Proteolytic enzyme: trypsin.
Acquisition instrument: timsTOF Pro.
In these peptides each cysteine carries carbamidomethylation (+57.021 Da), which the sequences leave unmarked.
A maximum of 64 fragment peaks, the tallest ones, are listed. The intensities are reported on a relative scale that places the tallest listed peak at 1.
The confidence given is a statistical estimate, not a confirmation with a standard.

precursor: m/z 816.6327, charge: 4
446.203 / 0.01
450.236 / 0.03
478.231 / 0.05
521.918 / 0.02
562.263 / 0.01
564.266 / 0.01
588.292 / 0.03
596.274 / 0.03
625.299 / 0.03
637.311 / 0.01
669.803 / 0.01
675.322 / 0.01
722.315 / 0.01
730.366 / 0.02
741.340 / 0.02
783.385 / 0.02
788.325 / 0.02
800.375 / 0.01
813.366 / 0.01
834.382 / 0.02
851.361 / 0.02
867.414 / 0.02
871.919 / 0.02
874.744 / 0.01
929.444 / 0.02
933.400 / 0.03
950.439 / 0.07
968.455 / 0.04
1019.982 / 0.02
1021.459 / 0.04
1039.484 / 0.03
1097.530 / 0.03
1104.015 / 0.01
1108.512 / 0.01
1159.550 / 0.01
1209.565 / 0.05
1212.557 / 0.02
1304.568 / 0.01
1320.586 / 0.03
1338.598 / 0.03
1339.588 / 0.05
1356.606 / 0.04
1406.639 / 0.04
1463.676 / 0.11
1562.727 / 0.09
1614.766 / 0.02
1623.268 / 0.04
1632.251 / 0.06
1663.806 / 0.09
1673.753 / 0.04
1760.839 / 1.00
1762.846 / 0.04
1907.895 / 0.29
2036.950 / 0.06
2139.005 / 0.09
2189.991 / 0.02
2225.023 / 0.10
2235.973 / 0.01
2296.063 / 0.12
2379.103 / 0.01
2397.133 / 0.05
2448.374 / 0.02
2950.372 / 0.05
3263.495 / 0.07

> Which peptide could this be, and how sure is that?
LGGSYFNQTASTEFPTVGGHDAMDRTYVGGK
Reliability: very strong

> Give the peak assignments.
450.236 (a5), 478.231 (b5), 625.299 (b6), 675.322 (y12 2+), 722.315 (b7-NH3), 867.414 (b8), 871.919 (y17-H2O 2+), 929.444 (y26 3+), 950.439 (b9-H2O), 968.455 (b9), 1021.459 (b10-H2O), 1039.484 (b10), 1097.530 (y10), 1104.015 (y21-H2O 2+), 1108.512 (b11-H2O), 1209.565 (b12-H2O), 1212.557 (y11), 1320.586 (b25 2+), 1338.598 (b13-H2O), 1339.588 (b13-NH3), 1356.606 (b13), 1406.639 (y13), 1463.676 (y14), 1562.727 (y15), 1632.251 (precursor 2+), 1663.806 (y16), 1760.839 (y17), 1907.895 (y18), 2036.950 (y19), 2225.023 (y21), 2296.063 (y22), 2379.103 (y23-H2O), 2397.133 (y23), 3263.495 (precursor)